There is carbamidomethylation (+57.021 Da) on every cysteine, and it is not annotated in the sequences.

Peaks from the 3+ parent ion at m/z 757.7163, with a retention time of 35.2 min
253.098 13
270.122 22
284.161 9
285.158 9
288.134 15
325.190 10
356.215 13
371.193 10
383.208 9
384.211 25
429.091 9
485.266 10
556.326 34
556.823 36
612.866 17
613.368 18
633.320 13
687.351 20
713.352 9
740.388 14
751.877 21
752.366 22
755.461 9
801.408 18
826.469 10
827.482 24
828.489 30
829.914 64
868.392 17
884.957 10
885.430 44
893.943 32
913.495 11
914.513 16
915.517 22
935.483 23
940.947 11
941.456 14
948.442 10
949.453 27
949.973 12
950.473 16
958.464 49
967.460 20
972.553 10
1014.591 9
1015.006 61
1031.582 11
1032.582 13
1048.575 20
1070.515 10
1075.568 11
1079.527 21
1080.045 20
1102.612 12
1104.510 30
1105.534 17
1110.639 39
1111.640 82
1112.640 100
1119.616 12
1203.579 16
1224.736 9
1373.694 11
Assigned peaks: 868.392 is y7; 967.460 is y8 +V; 1104.510 is y9 +H; 1203.579 is y10 +V; 1373.694 is y12 +GL; 687.351 is y12 2+; 751.877 is y13 2+ +E; 801.408 is y14 2+ +V; 829.914 is y15 2+ +G; 893.943 is y16 2+ +Q; 958.464 is y17 2+ +E; 1015.006 is y18 2+ +I; 1079.527 is y19 2+ +E; 356.215 is b3 +IEI; 485.266 is b4 +E; 949.453 is y8-H2O; 885.430 is y16-NH3 2+; 1070.515 is y19-H2O 2+; 285.158 is internal QGV; 371.193 is internal IEQ
Peptide matches: {"IEIEQGVEGLVHVSEMSWTK": 0.99}
Mods: none | Theoretical neutral mass: 2270.1253 Da | Precursor error: +0.8 ppm | Source protein: Small ribosomal subunit protein bS1 (rpsA, Q1D5U8) | Species: Myxococcus xanthus | Peptide ends: one end was not made by the enzyme | Stretches of unproven order: G9-L10, S14-K20

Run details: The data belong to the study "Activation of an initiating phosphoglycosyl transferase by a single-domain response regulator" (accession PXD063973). Species: Myxococcus xanthus DK 1622. Sample conditions: strain: DK1622 background; material: cells. The proteins underwent trypsin digestion. Peptides were fragmented with HCD and the spectra were recorded on Orbitrap Exploris 480.